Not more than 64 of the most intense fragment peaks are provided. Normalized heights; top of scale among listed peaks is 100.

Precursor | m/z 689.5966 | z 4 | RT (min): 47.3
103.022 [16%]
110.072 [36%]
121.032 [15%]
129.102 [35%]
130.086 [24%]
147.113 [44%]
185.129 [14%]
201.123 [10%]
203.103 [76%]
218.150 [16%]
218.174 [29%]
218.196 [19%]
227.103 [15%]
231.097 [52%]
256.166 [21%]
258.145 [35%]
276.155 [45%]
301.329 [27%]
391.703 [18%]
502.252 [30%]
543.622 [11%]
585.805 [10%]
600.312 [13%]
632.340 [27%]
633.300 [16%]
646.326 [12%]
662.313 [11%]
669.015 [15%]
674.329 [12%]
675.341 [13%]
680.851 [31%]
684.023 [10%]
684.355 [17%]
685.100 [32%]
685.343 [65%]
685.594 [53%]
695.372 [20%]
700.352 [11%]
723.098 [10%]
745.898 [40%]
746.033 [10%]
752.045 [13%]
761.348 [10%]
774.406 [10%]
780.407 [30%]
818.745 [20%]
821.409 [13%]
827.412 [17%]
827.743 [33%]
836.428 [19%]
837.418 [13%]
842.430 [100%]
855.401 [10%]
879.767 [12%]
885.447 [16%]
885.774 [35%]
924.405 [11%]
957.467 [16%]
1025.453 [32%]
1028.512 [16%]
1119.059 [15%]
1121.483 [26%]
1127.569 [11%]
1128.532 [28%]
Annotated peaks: 147.113 [y1], 276.155 [y2], 203.103 [y3(2+)], 502.252 [y4], 700.352 [y6], 695.372 [y12(2+)], 745.898 [y13(2+)], 600.312 [y16(3+)], 780.407 [y21(3+)], 818.745 [y22(3+)], 842.430 [y23(3+)], 885.447 [y24(3+)], 231.097 [b2], 957.467 [b9], 1128.532 [b11], 633.300 [b12(2+)], 1028.512 [b19(2+)], 1127.569 [b21(2+)], 752.045 [b21(3+)], 827.412 [b23(3+)], 129.102 [y1-H2O], 130.086 [y1-NH3], 258.145 [y2-H2O], 1119.059 [b21-NH3(2+)], 685.100 [p-H2O(4+)], 685.343 [p-NH3(4+)], 201.123 [int(TV)], 227.103 [int(PE)], 110.072 [imm. H], 685.594 [p-NH3(4+)+i], 827.743 [b23(3+)+i], 885.774 [y24(3+)+i]
What it could be:
1. TEADGRVVEGNHTVYRISAPTPEEK [99%]
PTMs: none
Chemical formula: C117H187N35O42
Calculated mass: 2754.3573 Da
Error: +0.0 ppm
Bond coverage: 13 of 24
Measured neutral mass: 2754.357 Da
Order taken from the database: G5-E9, G10-N11, V14-A19, P20-T21

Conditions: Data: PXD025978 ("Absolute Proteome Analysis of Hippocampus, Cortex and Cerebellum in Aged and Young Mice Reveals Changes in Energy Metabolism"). Taxonomy: Mus musculus. Recorded for this sample: strain: C57BL/10J; extract: SDS lysate, MED FASP LysC and trypsin digest. Protease used: trypsin. Spectra were recorded on Q Exactive HF using HCD fragmentation.